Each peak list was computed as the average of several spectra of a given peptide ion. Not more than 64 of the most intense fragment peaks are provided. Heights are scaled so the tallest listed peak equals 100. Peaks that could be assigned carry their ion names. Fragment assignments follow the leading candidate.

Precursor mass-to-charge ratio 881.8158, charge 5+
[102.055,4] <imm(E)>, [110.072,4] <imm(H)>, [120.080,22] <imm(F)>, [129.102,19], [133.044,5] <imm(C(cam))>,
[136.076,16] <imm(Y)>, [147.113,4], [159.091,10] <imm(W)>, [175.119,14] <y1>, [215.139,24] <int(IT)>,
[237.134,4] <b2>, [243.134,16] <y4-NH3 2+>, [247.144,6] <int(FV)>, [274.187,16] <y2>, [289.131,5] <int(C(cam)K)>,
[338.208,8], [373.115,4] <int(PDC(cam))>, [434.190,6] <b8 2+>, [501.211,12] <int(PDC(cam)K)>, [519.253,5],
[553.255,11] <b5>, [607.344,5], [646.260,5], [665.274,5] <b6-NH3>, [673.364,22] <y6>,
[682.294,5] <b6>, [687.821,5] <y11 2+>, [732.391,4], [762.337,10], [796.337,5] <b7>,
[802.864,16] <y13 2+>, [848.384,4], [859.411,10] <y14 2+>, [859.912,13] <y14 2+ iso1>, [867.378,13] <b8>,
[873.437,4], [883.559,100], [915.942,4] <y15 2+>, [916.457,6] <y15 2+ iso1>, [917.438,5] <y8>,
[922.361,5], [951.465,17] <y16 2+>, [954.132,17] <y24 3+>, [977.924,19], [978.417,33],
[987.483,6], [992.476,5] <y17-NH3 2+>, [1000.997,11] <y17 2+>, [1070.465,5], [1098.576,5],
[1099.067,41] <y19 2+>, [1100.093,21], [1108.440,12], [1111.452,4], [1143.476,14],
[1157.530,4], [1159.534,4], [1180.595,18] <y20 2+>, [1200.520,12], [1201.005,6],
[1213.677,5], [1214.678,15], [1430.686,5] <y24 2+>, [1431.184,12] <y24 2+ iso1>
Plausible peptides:
1. HVANMENAN(deam)STEFVPDC(cam)KYPVVALITEWRDEN(deam)GNVEVR: 0.90
Formula: C190H290N52O65S2 | Backbone bonds with an ion: 18 of 37 | Protein: CTP synthase (pyrG, P0A7E5) | Residues: 392-429 | Taxon: Escherichia coli | Order not shown by the fragments: H1-V2, A3-M5, N9-V14, P15-K18, P20-V21, T26-E27, W28-D30, E31-N32, G33-E36

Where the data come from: Organism of origin: Escherichia coli. Fragmentation: HCD.